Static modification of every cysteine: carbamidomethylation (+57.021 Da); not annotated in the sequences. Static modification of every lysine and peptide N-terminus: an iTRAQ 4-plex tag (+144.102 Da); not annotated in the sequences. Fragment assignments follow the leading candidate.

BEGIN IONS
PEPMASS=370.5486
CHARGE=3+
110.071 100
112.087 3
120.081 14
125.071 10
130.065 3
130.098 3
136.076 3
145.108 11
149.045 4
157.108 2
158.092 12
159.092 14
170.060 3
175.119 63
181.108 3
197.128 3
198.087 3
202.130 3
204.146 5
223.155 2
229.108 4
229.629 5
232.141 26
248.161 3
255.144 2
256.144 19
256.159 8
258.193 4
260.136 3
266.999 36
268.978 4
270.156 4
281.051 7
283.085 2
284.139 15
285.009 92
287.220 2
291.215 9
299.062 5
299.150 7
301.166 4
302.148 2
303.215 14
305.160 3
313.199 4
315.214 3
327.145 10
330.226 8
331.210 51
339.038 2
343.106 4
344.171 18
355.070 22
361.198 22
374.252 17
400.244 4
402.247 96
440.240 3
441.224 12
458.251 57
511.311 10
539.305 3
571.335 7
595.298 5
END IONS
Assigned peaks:
mz,ion
175.119,y1 +R
361.198,y2 +W
458.251,y3 +P
229.629,y3++
571.335,y4 +L
232.141,b1 +S
331.210,b2 +V
402.247,b3 +A
539.305,b4 +H
270.156,b4++
157.108,y1-H2O
158.092,y1-NH3
344.171,y2-NH3
440.240,y3-H2O
441.224,y3-NH3
313.199,b2-H2O
204.146,a1
303.215,a2
374.252,a3
511.311,a4
256.144,int PW-CO
284.139,int PW
110.071,H immonium
112.087,R-NH3 immonium
159.092,W immonium
145.108,cleaved tag
Likeliest peptide: SVAHLPWR (99%)
Mass error: -2.1 ppm
Share of listed intensity explained: 66%
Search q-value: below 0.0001
Protein: Putative lipid scramblase CLPTM1 (Clptm1, Q8VBZ3)
Position in protein: 535-542
Organism: Mus musculus
Observed mass: 1108.624 Da
Residues whose order the peaks leave open: none

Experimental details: The sample material stems from Mus musculus. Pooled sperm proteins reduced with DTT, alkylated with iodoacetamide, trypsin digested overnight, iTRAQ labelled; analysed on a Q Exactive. Experimental condition: material: sperm; itraq mix: Cmtm4 knockout and wild type. Peptides were produced with trypsin as the protease. MS used: Q Exactive.